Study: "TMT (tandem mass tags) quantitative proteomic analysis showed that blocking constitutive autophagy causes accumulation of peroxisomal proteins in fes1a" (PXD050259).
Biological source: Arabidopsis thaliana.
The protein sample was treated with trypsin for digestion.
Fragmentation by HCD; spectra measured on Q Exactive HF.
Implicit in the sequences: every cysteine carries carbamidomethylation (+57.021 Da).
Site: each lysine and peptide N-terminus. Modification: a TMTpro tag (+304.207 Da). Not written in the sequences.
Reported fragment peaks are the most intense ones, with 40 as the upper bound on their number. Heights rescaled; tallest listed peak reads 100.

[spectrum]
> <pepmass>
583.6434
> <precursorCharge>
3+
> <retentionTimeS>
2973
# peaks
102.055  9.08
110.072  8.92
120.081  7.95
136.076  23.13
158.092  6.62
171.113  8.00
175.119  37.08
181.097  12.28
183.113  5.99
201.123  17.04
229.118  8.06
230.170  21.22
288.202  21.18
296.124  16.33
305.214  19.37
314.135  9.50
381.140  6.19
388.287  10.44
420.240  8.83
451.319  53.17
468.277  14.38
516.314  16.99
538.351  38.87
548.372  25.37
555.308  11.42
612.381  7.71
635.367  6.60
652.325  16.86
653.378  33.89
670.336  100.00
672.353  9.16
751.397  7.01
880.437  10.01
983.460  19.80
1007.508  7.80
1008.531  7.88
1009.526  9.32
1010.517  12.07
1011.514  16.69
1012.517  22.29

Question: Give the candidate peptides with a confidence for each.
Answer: {"YSDPTDLDSK": "99%"}

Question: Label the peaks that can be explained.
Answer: imm(Y) 136.076; internal DL-CO 201.123; internal DL 229.118; internal DPT-H2O 296.124; cleaved tag 305.214; internal DPT 314.135; y1 451.319; b1 468.277; y2 538.351; b2 555.308; y3-H2O 635.367; b3-H2O 652.325; y3 653.378; b3 670.336; b6 983.460

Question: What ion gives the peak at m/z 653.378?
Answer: The peak at m/z 653.378 is the ion y3, which here means the last 3 residues (DSK), charge 1+.

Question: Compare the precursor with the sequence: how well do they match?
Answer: That is an error of -2.4 ppm, since the calculated m/z is 583.6448.

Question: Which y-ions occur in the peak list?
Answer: y1, y2 and y3.